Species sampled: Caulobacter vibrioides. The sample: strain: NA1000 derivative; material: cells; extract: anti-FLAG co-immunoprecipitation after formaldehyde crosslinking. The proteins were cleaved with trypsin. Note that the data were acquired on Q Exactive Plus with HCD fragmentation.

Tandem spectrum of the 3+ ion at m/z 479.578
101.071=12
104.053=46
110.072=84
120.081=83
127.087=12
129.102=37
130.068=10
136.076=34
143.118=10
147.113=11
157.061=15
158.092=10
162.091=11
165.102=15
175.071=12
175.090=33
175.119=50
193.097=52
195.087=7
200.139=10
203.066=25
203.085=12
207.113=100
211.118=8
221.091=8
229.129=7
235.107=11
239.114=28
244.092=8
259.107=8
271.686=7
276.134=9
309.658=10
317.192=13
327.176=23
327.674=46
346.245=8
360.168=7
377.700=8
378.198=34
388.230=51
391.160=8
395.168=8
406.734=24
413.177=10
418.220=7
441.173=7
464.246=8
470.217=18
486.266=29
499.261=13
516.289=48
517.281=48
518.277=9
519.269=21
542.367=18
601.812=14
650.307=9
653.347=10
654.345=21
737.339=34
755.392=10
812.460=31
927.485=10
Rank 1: SFFQDPTKPVDR (good, 90%)
Chemical formula: C65H97N17O20
Theoretical neutral mass: 1435.7096 Da
Explained intensity: 29%
Source protein: Proline iminopeptidase (CCNA_00357, A0A0H3C4C7)
Taxon: Caulobacter vibrioides
Precursor neutral mass: 1435.712 Da
Identified fragments:
101.071=12 [Imm-Q]
104.053=46 [none]
110.072=84 [none]
120.081=83 [Imm-F]
127.087=12 [none]
129.102=37 [none]
130.068=10 [none]
136.076=34 [none]
143.118=10 [none]
147.113=11 [none]
157.061=15 [none]
158.092=10 [y1-NH3]
162.091=11 [none]
165.102=15 [none]
175.071=12 [none]
175.090=33 [none]
175.119=50 [y1]
193.097=52 [none]
195.087=7 [none]
200.139=10 [none]
203.066=25 [none]
203.085=12 [none]
207.113=100 [a2]
211.118=8 [none]
221.091=8 [none]
229.129=7 [none]
235.107=11 [b2]
239.114=28 [none]
244.092=8 [none]
259.107=8 [none]
271.686=7 [none]
276.134=9 [none]
309.658=10 [none]
317.192=13 [none]
327.176=23 [none]
327.674=46 [none]
346.245=8 [none]
360.168=7 [none]
377.700=8 [none]
378.198=34 [none]
388.230=51 [none]
391.160=8 [int(FQD)]
395.168=8 [none]
406.734=24 [y7^2]
413.177=10 [none]
418.220=7 [none]
441.173=7 [none]
464.246=8 [y8^2]
470.217=18 [none]
486.266=29 [y4]
499.261=13 [none]
516.289=48 [none]
517.281=48 [none]
518.277=9 [none]
519.269=21 [y9-H2O^2]
542.367=18 [none]
601.812=14 [y10^2]
650.307=9 [none]
653.347=10 [none]
654.345=21 [none]
737.339=34 [none]
755.392=10 [none]
812.460=31 [y7]
927.485=10 [y8]